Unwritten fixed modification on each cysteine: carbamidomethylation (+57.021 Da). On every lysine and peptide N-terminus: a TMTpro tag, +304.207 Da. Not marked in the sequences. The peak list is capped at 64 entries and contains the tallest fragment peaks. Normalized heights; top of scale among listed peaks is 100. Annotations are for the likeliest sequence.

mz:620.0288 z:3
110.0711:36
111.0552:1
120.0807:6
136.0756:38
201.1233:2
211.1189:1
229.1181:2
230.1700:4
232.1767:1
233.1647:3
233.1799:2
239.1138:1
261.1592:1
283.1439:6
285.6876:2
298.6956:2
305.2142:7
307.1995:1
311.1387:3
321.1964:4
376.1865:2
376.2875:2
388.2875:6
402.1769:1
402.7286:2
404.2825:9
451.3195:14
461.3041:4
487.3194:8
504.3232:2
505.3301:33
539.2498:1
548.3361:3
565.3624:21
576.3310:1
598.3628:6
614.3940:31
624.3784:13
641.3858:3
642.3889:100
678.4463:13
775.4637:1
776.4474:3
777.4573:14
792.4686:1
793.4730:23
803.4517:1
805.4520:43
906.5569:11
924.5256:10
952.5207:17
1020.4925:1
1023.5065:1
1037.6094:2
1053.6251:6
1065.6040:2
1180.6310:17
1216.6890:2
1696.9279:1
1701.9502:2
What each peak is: 110.0711 (Imm-H), 120.0807 (Imm-F), 136.0756 (Imm-Y), 201.1233 (internal ID-CO), 211.1189 (internal TH-CO), 229.1181 (internal ID), 233.1647 (internal FI-CO), 239.1138 (internal TH), 261.1592 (internal FI), 283.1439 (internal YF-CO), 305.2142 (intact tag), 311.1387 (internal YF), 376.1865 (internal FID), 376.2875 (a1), 402.1769 (internal THY), 404.2825 (b1), 451.3195 (y1), 487.3194 (b2-H2O), 505.3301 (b2), 539.2498 (internal YFID), 548.3361 (y2-NH3), 565.3624 (y2), 614.3940 (a3), 624.3784 (b3-H2O), 642.3889 (b3), 678.4463 (y3), 775.4637 (y4-H2O), 776.4474 (y4-NH3), 777.4573 (a4), 793.4730 (y4), 805.4520 (b4), 906.5569 (y5), 924.5256 (a5), 952.5207 (b5), 1037.6094 (a6), 1053.6251 (y6), 1065.6040 (b6), 1180.6310 (b7), 1216.6890 (y7)
Hits: {"VTHYFIDLNK": 0.99}
Mods: only the fixed ones | Formula: C75[13C]14H138N16[15N]4O22 | Calculated mass: 1857.0646 Da | Mass error: +0.0 ppm | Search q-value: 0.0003 | Source protein: Phytanoyl-CoA hydroxylase-interacting protein (Phyhip, Q568Z9) | Location: 34-43 | Residues whose order the peaks leave open: none

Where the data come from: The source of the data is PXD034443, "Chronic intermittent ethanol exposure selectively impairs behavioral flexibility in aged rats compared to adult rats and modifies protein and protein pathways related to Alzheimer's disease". Species: Rattus norvegicus. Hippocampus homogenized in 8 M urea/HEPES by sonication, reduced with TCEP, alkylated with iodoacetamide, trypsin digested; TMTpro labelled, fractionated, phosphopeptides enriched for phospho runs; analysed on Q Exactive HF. Recorded for this sample: material: hippocampus; time: aged (70 weeks old at start); tmt mix: ethanol gavage and water gavage rats; fraction: 15. Proteolysis: trypsin. Data acquired on Q Exactive HF.